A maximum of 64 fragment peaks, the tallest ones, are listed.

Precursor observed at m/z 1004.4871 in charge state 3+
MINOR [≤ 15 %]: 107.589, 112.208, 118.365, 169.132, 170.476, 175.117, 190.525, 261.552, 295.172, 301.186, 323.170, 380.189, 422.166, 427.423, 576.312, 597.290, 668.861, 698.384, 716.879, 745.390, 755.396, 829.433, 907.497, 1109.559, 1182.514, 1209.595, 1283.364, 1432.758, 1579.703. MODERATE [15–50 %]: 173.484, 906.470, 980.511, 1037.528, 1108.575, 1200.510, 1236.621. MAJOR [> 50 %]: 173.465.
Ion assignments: 301.19 [y3 +GPK]; 698.38 [y8]; 755.40 [y9 +G]; 980.51 [y11 +PQ]; 1037.53 [y12 +G]; 1108.58 [y13 +A]; 1236.62 [y15 +GA]; 1432.76 [y17 +PV]; 716.88 [y17++]; 745.39 [y18++ +G]; 829.43 [y20++ +PA]; 906.47 [y22++ +PG]; 1200.51 [b14]; 1579.70 [b19]; 1182.51 [b14-H2O]; 323.17 [internal-APGP]; 380.19 [internal-PQGP]
Putative IDs: {"GETGDSGPKGDAGAPGPAGPVGAAGPQGPAGATGPK": "90%"}
Modifications: none
Calculated monoisotopic mass: 3010.4381 Da
Precursor error: +0.5 ppm
Intensity explained: 51%
Backbone bonds with an ion: 11 of 35
Precursor neutral mass: 3010.439 Da
Order not fixed by the main ion series: G1-A14, P15-G16, P17-A18, P20-V21, G22-A23, P26-Q27, P29-T33, G34-K36

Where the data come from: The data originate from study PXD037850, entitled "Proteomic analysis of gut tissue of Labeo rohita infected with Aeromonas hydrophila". The origin of the sample is Labeo rohita. Sample details: material: intestine tissue; treatment: vehicle (PBS injection); time: 48 hours post infection. Proteolysis: trypsin. Instrument: Orbitrap Fusion, HCD.